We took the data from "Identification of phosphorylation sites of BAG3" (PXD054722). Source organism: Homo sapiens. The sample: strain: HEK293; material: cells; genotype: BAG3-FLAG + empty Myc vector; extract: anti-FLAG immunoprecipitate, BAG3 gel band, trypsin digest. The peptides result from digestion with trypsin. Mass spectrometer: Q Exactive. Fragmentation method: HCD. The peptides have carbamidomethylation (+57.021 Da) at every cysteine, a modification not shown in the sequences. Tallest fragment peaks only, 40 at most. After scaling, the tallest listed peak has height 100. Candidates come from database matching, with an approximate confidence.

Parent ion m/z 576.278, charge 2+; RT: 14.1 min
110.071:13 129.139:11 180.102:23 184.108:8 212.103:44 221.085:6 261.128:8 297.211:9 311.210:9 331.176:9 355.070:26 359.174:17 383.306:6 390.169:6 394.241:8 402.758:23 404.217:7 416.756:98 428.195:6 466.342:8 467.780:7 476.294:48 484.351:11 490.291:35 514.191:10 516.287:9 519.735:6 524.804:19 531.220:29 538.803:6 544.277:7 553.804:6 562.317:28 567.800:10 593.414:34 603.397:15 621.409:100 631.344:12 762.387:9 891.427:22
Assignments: y4+ (404.217); y7+ +GAV (631.344); y8+ +M (762.387); y9+ +E (891.427); y10++ +M(+15.99) (519.735); b2+ +IM(+15.99) (261.128); b3+ +E (390.169); precursor-CH4SO++ (544.277)
Putative IDs:
1. IM(+15.99)EMGAVAADK: 75%
Neutral mass: 1150.541 Da